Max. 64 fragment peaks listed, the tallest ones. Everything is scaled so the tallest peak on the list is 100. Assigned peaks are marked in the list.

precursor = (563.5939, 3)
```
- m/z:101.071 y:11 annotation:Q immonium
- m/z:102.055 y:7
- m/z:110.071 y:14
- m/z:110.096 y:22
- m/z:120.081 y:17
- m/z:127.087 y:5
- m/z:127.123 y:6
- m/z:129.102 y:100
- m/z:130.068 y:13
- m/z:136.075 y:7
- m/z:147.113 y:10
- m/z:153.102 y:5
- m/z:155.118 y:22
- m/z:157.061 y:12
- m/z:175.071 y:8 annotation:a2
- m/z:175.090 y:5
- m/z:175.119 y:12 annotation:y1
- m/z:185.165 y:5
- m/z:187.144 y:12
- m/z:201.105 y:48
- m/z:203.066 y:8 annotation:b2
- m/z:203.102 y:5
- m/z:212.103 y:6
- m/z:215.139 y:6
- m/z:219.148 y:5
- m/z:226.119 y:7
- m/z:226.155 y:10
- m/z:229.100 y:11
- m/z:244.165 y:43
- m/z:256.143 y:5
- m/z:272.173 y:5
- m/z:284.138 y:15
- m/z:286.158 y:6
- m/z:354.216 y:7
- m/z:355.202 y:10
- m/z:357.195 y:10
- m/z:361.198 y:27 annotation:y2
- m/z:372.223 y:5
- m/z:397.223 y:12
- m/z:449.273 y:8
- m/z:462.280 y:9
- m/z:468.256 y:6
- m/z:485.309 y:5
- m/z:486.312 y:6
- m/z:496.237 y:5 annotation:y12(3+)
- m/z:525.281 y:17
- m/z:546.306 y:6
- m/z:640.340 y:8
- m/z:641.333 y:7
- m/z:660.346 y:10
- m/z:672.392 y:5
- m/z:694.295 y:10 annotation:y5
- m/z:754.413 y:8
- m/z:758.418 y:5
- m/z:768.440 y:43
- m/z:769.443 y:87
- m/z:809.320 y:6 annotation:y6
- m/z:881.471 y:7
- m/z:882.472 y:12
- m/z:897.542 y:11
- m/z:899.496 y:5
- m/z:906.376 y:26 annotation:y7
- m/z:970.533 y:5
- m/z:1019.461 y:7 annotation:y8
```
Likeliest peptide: SDPNQKLPDSMDWR
P(correct): 90%
Runners-up: none
Monoisotopic mass: 1687.7624 Da | Precursor mass error: -1.5 ppm | Share of listed intensity explained: 14% | Backbone bonds with an ion: 7 of 13 | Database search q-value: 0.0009 | Neutral mass: 1687.760 Da | Residues the ladder does not order: S1-D2, P3-K6, S10-D12

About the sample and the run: Protein cleavage by trypsin. What were the spectra measured on? Orbitrap Exploris 480.